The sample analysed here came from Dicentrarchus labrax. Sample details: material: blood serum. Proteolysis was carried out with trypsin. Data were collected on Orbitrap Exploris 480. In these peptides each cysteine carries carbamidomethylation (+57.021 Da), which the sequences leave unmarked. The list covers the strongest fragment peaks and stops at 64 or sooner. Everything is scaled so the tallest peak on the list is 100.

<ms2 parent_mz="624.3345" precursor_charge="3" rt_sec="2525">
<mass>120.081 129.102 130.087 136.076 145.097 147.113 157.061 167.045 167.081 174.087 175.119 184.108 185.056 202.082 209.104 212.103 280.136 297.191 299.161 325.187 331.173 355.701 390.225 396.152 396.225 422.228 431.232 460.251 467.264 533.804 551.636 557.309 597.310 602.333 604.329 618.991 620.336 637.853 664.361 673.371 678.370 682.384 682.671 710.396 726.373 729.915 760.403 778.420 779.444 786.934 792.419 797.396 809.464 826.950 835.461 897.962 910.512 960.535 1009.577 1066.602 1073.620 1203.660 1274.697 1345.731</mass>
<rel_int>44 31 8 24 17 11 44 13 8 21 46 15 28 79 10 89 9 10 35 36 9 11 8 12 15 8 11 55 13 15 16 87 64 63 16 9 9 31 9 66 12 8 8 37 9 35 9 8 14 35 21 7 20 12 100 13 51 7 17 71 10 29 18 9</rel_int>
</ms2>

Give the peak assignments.
175.119: y_1 +R; 460.251: y_4 +GLD; 299.161: y_5 2+ +H; 710.396: y_6 +L; 355.701: y_6 2+; 809.464: y_7 +V; 910.512: y_8 +T; 1009.577: y_9 +V; 1066.602: y_10 +G; 533.804: y_10 2+; 1203.660: y_11 +H; 602.333: y_11 2+; 1345.731: y_13 +AA; 673.371: y_13 2+; 729.915: y_14 2+ +I; 786.934: y_15 2+ +N; 835.461: y_16 2+ +P; 557.309: y_16 3+; 202.082: b_2 +SN; 1274.697: b_13; 637.853: b_13 2+; 664.361: y_13-H2O 2+; 778.420: y_15-NH3 2+; 826.950: y_16-NH3 2+; 185.056: b_2-NH3; 396.152: b_4-NH3; 726.373: b_15-NH3 2+; 174.087: a_2; 184.108: internal NP-CO; 209.104: internal AH; 212.103: internal NP; 325.187: internal PNI; 396.225: internal PNIA; 467.264: internal PNIAA

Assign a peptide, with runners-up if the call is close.
SNPNIAAHGVTVLHGLDR (0.99)